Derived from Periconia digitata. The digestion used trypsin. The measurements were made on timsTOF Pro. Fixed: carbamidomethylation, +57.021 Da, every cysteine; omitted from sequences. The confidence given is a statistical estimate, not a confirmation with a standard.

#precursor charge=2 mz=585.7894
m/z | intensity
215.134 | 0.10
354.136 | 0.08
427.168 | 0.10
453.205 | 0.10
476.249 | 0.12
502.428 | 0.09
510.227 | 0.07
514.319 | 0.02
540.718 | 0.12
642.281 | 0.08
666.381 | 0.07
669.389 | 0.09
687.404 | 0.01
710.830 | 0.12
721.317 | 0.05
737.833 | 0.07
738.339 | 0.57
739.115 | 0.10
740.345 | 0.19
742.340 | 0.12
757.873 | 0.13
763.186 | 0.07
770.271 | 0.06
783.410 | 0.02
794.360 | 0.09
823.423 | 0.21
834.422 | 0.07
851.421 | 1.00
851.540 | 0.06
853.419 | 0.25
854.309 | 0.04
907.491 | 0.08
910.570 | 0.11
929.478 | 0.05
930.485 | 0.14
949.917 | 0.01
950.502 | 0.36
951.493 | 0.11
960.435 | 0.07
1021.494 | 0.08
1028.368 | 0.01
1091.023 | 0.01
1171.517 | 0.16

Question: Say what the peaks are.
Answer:
  354.136 b3+
  453.205 b4+
  510.227 b5+
  738.339 b7+
  851.421 b8+
  950.502 b9+
  823.423 a8+

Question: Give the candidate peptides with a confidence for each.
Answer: HDTVGIDLVAM (firm)

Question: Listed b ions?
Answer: b3, b4, b5, b7, b8 and b9.

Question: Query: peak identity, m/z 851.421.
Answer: For m/z 851.421, the assignment is b8+: the first 8 residues (HDTVGIDL), charge 1+.